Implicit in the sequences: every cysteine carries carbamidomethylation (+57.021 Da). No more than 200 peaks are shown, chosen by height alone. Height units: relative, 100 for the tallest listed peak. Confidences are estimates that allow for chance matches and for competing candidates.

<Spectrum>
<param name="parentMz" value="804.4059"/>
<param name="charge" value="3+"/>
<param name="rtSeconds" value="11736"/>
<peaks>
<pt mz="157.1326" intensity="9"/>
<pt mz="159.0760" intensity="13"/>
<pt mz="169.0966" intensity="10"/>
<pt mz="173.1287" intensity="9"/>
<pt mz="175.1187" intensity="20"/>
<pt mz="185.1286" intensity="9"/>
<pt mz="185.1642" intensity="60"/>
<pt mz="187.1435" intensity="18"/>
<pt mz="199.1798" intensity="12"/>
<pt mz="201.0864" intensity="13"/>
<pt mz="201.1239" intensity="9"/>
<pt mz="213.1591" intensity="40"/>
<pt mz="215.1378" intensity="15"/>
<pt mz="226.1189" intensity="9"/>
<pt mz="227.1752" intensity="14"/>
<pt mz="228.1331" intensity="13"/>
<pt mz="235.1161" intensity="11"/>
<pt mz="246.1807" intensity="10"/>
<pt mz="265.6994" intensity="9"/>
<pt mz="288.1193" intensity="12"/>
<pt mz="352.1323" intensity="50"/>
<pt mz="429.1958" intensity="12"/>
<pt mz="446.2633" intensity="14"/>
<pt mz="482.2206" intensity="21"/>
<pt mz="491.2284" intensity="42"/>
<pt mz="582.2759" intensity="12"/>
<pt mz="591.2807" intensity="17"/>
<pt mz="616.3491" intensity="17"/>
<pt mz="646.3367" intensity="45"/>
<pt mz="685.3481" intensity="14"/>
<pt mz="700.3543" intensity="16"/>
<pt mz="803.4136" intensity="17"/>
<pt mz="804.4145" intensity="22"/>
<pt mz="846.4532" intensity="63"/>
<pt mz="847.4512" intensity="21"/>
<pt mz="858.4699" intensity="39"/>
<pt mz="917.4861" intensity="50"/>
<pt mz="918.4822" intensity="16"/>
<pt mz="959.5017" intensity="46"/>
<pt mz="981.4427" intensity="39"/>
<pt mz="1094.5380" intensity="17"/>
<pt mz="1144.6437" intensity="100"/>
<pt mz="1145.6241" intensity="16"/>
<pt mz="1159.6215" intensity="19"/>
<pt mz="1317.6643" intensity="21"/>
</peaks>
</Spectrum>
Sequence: PAPHFDSTQLSAEIASLEADLAK
Chance of being right: 90%
Formula: C106H167N27O37 | Theoretical neutral mass: 2410.2016 Da | Share of listed intensity explained: 42% | Bond coverage: 9 of 22 | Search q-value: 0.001 | Protein's organism: Pseudomonas aeruginosa
Ions assigned: 169.0966: b2, 201.1239: y2-NH3, 288.1193: internal SAE, 429.1958: internal LEAD, 446.2633: y4, 482.2206: b9-H2O++, 491.2284: b9++, 582.2759: b11-H2O++, 591.2807: b11++, 646.3367: y6, 846.4532: y8, 847.4512: y8 isotope, 917.4861: y9, 918.4822: y9 isotope, 981.4427: b9, 1094.5380: b10, 1159.6215: y11, 1317.6643: y13

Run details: The material is from Pseudomonas aeruginosa PAO1. The sample: material: cells; medium: M9 minimal medium; time: 16 h (mid-log phase). The protease used was trypsin. The peptides were measured on Q Exactive.